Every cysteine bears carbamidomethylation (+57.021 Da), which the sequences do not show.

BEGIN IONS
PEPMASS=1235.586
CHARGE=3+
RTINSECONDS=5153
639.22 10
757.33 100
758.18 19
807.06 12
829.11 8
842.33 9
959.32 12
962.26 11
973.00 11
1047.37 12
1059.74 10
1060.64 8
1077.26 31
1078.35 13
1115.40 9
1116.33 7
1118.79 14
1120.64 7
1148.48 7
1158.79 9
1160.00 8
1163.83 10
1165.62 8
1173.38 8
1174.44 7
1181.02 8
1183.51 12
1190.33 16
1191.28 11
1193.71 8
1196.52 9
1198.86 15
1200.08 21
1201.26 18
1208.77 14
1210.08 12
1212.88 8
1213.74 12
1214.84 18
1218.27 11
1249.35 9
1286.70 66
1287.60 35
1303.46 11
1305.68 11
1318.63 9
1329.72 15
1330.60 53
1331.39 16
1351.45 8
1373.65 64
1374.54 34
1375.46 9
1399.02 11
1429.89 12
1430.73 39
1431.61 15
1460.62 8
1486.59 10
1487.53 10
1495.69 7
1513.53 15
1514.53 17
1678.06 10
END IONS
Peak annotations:
y6	639.22
y13++	757.33
y14++	807.06
b7-NH3	829.11
y15++	842.33
b8	959.32
y8	962.26
y17++	973.00
y9	1077.26
y9 iso1	1078.35
b10-H2O	1115.40
y20++ or y10-NH3	1173.38
y10	1190.33
y10 iso1	1191.28
y22++	1286.70
y11	1303.46
b23-H2O++	1305.68
y23++	1330.60
y24++	1373.65
y26++	1486.59
y13-H2O	1495.69
y13	1513.53
y13 iso1	1514.53
Leading candidate: VNECTEILSSPECQIFNAVPILIDYCPGSHNK
Probability: 0.90
Other candidates: none found
Molecular formula: C160H250N42O53S3
Theoretical neutral mass: 3703.7321 Da
Explained intensity: 49%
Backbone bonds with an ion: 13 of 31
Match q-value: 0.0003
Observed mass: 3703.736 Da

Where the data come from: Sample conditions: material: liver. Protease for the digest: trypsin. Fragmentation technique: CID. Fragment m/z values are accurate only to about 0.5.